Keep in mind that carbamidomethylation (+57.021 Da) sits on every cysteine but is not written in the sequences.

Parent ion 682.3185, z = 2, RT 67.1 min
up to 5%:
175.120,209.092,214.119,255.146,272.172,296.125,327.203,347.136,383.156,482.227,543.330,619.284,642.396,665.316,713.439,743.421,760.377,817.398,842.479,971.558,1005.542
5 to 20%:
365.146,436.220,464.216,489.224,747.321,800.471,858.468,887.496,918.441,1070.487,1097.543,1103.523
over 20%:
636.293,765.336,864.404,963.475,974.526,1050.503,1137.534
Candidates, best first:
#1 EPSSVVEFGCPR, probability 99%
Mods: only the fixed ones | Precursor mass error: -1.0 ppm | Matched intensity: 65% | Bonds covered: 9 of 11 | Protein: SAG-related sequence SRS44 (BN1205_081610, B9QEX1)
Ions assigned: y7 = 864.404, y6 = 765.336, y10 = 1137.534, y5 = 636.293, y8 = 963.475, y9 = 1050.503, y4 = 489.224, y6-H2O = 747.321, b4-H2O = 383.156, b5-H2O = 482.227, y2-NH3 = 255.146, y2 = 272.172, b2-H2O = 209.092, y1 = 175.120, b3-H2O = 296.125

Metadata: Organisms in this study: Homo sapiens and Toxoplasma gondii RH. Recorded for this sample: strain: RH AP2XII-1 mAID / AP2XI-2 mAID; material: infected human foreskin fibroblast cells; genotype: AP2XII-1 and AP2XI-2 conditional double knockdown (auxin-inducible degron); treatment: indole-3-acetic acid (AP2 depletion); time: 48 h; medium: DMEM with 10% fetal bovine serum. Digestion of the proteins employed trypsin. The peptides were measured on Q Exactive HF.